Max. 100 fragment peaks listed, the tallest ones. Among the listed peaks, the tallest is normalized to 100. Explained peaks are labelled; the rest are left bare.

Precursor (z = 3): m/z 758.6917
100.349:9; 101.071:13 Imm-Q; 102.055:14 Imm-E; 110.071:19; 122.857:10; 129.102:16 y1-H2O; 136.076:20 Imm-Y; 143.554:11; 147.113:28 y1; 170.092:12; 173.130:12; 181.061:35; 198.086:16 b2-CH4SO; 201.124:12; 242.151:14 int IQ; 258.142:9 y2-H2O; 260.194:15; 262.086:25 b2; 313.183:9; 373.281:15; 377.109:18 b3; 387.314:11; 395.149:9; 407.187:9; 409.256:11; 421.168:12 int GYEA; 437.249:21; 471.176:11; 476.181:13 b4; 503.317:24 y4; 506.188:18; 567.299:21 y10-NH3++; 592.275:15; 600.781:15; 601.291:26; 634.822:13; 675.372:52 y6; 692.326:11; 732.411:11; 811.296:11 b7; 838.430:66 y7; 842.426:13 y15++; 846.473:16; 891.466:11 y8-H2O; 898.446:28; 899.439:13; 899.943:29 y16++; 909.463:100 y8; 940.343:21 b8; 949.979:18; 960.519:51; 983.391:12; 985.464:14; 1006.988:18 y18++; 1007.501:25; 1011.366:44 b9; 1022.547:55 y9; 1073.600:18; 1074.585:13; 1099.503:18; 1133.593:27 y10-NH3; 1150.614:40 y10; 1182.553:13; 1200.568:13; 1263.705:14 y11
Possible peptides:
#1 NM(ox)DVDGYEAIQLAYGDVKEK (99%)
PTMs: oxidation on M2 | Precursor mass error: +0.5 ppm | Cleavages seen: 14 of 19 | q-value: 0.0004 | From protein: Large ribosomal subunit protein uL3 (rplC, A0A4P9C888) | Position in protein: 40-59 | Taxon: Eubacterium maltosivorans

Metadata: Organism(s): Eubacterium maltosivorans. Experimental condition: material: cells; medium: basal medium with 2.5 g/L peptone and 2.5 g/L yeast extract; time: late exponential phase. Enzyme used for proteolysis: trypsin. Mass spectrometer: Orbitrap Exploris 480. Fragmentation method: HCD.